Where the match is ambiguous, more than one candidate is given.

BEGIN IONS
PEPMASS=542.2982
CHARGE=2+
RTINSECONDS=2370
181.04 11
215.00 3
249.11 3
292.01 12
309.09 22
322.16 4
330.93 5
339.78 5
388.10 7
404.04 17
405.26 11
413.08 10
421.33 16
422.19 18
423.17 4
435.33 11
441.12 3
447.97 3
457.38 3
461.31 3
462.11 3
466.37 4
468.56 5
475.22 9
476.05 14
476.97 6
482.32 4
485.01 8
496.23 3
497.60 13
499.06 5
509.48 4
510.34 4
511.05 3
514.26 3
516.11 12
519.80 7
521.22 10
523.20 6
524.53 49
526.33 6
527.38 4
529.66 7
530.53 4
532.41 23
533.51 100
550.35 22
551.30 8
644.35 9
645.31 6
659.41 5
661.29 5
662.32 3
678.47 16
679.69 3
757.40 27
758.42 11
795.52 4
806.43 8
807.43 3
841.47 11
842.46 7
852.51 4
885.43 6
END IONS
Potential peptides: {"ELYQQLQR[Label:13C(6)]": 0.99}
Elemental formula: C41[13C]6H76N14O15 | Precursor mass error: +0.2 ppm | Share of listed intensity explained: 47% | Protein's organism: Homo sapiens | Neutral mass: 1082.582 Da | Order taken from the database: E1-L2
Assigned peaks: 181.04: y(1) | 215.00: a(2) | 309.09: y(2) | 388.10: b(3)-H2O | 421.33: y(6)^2 | 422.19: y(3) | 423.17: y(3) M+1 | 516.11: b(4)-H2O | 533.51: precursor-H2O^2 | 550.35: y(4) | 551.30: y(4) M+1 | 644.35: b(5)-H2O | 661.29: y(5)-NH3 | 678.47: y(5) | 757.40: b(6)-H2O | 841.47: y(6) | 842.46: y(6) M+1 | 885.43: b(7)-H2O

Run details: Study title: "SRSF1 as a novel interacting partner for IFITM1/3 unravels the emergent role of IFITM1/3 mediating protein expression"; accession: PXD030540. The biological material was derived from Homo sapiens. Experimental condition: strain: SiHa; material: cell lysate streptavidin pull-down eluate; time: 24 h after transfection; extract: streptavidin affinity purification; silac mix: SBP-IFITM1 pull-down vs SBP-empty vector pull-down. Proteins were proteolysed with trypsin. MS instrument: LTQ Orbitrap Elite | fragmentation: CID. The fragment scans are low resolution (about ±0.5 m/z).